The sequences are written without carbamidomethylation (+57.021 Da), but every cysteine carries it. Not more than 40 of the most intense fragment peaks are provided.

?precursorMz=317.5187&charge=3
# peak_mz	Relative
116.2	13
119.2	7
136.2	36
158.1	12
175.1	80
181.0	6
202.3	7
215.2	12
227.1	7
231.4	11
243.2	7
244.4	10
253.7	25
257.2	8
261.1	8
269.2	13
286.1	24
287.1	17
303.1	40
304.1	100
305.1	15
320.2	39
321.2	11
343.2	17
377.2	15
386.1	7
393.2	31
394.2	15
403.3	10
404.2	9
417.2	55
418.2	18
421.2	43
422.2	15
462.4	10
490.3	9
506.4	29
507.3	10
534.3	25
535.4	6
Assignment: YRTLIER
Assignment confidence: very high
Elemental formula: C42H71N13O12; Monoisotopic mass: 949.5345 Da; Bond coverage: 5 of 6; Species: Methylorubrum extorquens; Order taken from the database: Y1-R2
Fragment ions: 304.1 y2; 175.1 y1; 417.2 y3; 421.2 b3; 303.1 b2-NH3; 320.2 b2; 136.2 imm Y; 393.2 a3; 534.3 b4; 286.1 y2-H2O; 418.2 y3 isotope; 422.2 b3 isotope; 158.1 y1-NH3; 535.4 b4 isotope

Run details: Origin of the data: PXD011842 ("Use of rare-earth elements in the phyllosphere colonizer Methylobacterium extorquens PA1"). Origin (species): Methylorubrum extorquens PA1. Conditions of this sample: strain: PA1; material: bacterial cells. Digest: trypsin. How were the spectra acquired? On Orbitrap Fusion, using HCD. Expect fragment mass errors of up to 0.5 m/z.